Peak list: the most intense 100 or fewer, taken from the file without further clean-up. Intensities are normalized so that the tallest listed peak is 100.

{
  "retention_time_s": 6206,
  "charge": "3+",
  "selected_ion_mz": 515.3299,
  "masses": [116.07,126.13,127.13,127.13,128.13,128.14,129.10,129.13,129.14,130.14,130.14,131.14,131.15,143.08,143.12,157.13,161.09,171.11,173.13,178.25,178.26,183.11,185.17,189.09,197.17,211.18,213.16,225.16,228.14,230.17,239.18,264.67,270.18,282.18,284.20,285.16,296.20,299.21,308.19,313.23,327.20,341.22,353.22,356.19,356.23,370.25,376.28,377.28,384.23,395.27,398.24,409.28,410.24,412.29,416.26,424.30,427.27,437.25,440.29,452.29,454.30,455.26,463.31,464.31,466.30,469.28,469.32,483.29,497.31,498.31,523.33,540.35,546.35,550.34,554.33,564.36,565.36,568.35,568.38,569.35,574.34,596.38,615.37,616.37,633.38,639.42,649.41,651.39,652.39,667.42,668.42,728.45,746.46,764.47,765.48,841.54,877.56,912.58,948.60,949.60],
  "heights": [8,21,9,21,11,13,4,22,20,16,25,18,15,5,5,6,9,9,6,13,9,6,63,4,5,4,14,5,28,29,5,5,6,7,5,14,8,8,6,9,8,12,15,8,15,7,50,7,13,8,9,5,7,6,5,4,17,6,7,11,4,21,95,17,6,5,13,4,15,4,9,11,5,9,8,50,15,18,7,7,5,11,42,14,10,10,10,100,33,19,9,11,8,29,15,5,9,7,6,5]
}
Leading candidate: VLGGLGVAILSTSK(+229.16), 99%
Formula: C67[13C]4H127N16[15N]O20 | Error: +8.5 ppm | Matched intensity: 69% | Bond coverage: 12 of 13 | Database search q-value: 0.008 | Residues whose order the peaks leave open: V1-L2
Annotated peaks: y1 at 376.28 | y2 at 463.31 | y3 at 564.36 | y4 at 651.39 | y5 at 764.47 | y6 at 877.56 | y7 at 948.60 | b2 at 213.16 | b3 at 270.18 | b4 at 327.20 | b5 at 440.29 | b6 at 497.31 | b7 at 596.38 | b8 at 667.42 | y3-H2O at 546.35 | y4-H2O at 633.38 | y5-H2O at 746.46 | b8-H2O at 649.41 | a2 at 185.17 | a4 at 299.21 | a5 at 412.29 | a6 at 469.32 | a7 at 568.38 | a8 at 639.42 | LG-CO internal at 143.12 | ST-CO internal at 161.09 | LG internal at 171.11 | ST internal at 189.09 | LGG internal at 228.14 | VAI internal at 284.20 | GGLG internal at 285.16 | LGGL internal at 341.22 | whole tag at 230.17 | tag reporter at 126.13 | tag reporter at 127.13 | tag reporter at 127.13 | tag reporter at 128.13 | tag reporter at 128.14 | tag reporter at 129.13 | tag reporter at 129.14 | tag reporter at 130.14 | tag reporter at 130.14 | tag reporter at 131.14 | tag reporter at 131.15 | y1 iso1 at 377.28 | y2 iso1 at 464.31 | b6 iso1 at 498.31 | y3 iso1 at 565.36 | y4 iso1 at 652.39 | b8 iso1 at 668.42 | y5 iso1 at 765.48 | y7 iso1 at 949.60

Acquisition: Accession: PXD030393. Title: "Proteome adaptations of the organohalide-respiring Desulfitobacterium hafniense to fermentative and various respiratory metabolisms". Sample source (organism): Desulfitobacterium hafniense DCB-2. Sample details: strain: DCB-2; material: cells; extract: OFF-Gel peptide fraction; fraction: 11. The sample was digested using trypsin. The measurements used Orbitrap Fusion Lumos as the mass spectrometer and HCD for fragmentation.